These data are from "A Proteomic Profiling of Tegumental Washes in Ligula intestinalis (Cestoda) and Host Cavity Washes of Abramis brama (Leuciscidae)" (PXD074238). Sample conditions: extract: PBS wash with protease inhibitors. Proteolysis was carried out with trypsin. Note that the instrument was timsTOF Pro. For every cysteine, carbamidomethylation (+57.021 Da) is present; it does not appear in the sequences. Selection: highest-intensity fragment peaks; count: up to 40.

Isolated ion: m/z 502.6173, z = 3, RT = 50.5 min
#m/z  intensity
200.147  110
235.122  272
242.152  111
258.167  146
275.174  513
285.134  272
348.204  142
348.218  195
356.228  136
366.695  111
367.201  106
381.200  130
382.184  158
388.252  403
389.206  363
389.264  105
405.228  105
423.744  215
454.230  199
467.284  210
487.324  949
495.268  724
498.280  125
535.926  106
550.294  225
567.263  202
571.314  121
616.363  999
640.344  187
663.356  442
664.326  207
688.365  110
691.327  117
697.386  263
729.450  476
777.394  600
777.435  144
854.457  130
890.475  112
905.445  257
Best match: IPHFPANLEVLQK - 0.99
Precursor error: -6.7 ppm
Backbone bonds with an ion: 8 of 12
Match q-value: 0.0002
Neutral mass: 1504.830 Da
Order not fixed by the main ion series: I1-H3, P5-A6, Q12-K13
Matched peaks: 275.174: y2; 285.134: int(HF); 348.204: b3; 356.228: y6-H2O++; 382.184: int(PHF); 388.252: y3; 389.206: b7++; 487.324: y4; 495.268: b4; 571.314: y10-NH3++; 616.363: y5; 663.356: b6; 688.365: y12-NH3++; 729.450: y6; 777.394: b7; 890.475: b8